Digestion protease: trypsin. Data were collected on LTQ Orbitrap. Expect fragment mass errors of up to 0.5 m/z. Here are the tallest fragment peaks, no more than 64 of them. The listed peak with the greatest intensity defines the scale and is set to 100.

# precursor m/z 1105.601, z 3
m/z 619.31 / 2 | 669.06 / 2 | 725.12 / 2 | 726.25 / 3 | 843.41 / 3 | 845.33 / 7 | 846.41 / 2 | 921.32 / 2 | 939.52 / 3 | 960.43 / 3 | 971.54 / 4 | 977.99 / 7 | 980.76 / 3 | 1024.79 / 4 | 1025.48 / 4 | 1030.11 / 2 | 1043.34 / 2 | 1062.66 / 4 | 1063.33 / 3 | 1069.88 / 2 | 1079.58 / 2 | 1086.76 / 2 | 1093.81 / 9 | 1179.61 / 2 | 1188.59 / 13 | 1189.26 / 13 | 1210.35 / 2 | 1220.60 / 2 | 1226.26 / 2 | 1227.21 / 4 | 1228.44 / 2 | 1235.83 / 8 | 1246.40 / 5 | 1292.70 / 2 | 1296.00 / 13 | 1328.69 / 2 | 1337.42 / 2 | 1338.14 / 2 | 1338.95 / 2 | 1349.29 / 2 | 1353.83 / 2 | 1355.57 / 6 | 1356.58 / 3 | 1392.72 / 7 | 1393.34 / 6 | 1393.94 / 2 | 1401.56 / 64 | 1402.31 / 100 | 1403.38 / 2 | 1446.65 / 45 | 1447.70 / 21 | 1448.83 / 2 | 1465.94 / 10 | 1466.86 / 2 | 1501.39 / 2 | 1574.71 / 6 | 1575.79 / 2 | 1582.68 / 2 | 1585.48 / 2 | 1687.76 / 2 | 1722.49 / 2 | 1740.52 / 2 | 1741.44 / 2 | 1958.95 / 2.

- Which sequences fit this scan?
  ELAAKPDVDGFLVGGASLKPEFIDIINSATVK - 0.98

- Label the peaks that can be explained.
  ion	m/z
y8	845.33
y8 isotope	846.41
b9	939.52
y9	960.43
y30+++	1024.79
y20++	1030.11
y31+++	1062.66
y21++	1086.76
y23++	1188.59
y11	1220.60
y25++	1296.00
b13	1355.57
b13 isotope	1356.58
y27-H2O++	1392.72
y27++	1401.56
y13	1446.65
y13 isotope	1447.70
y28++	1465.94
y29++	1501.39
y14	1574.71